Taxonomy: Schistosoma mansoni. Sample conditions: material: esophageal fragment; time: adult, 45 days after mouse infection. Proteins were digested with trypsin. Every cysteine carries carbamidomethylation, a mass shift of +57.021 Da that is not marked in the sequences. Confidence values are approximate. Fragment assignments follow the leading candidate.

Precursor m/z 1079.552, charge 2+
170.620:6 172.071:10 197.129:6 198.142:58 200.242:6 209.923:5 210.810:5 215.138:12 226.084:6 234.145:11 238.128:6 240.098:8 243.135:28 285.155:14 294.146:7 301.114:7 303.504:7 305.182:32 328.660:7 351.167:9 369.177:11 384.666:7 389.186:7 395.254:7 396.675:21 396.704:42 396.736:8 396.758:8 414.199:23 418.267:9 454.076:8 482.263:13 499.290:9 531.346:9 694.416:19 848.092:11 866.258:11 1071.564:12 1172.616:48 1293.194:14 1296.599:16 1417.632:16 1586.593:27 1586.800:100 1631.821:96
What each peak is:
y(15): 1631.82
y(10): 1172.62
y(3): 305.18
b(2): 243.14
b(4): 414.20
y(6): 694.42
NGI internal: 285.16
a(2): 215.14
y(9): 1071.56
y(2): 234.15
y(5): 531.35
y(4): 418.27
ENG internal: 301.11
Proposed sequence: IENGIGSDSLTTFEYLIASK (0.99)
Modified residues: none; Calculated monoisotopic mass: 2157.0841 Da; Observed mass: 2157.089 Da; Order not fixed by the main ion series: I1-E2, N3-G4, G6-L10, T12-E14, S19-K20